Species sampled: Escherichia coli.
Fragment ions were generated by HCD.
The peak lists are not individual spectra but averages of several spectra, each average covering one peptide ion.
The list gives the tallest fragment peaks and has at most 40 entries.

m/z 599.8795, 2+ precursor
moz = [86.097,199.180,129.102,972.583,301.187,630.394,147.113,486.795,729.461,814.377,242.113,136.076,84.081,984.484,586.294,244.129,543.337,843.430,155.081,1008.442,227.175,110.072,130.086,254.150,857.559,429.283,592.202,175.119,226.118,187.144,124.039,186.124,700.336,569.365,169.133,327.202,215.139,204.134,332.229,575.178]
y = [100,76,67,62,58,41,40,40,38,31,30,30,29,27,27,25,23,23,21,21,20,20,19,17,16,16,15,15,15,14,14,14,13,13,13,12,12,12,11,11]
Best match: LIDKVGQLGKK
Probability correct: 99%
Lower-ranked matches: none
Modified residues: none
Calculated mass: 1197.7445 Da
Bond coverage: 7 of 10
Protein: Argininosuccinate lyase (argH, P11447)
Position in protein: 92-102
Taxon: Escherichia coli
Order not fixed by the main ion series: G6-L8, G9-K10
What each peak is:
- imm K-NH3, 84.081
- imm L/I, 86.097
- y1-H2O, 129.102
- y1-NH3, 130.086
- y1, 147.113
- int GK, 186.124
- a2, 199.180
- b2, 227.175
- int DK, 244.129
- y3, 332.229
- y8²⁺, 429.283
- y9²⁺, 486.795
- y10²⁺, 543.337
- b5, 569.365
- y6, 630.394
- y7, 729.461
- y8, 857.559
- y9, 972.583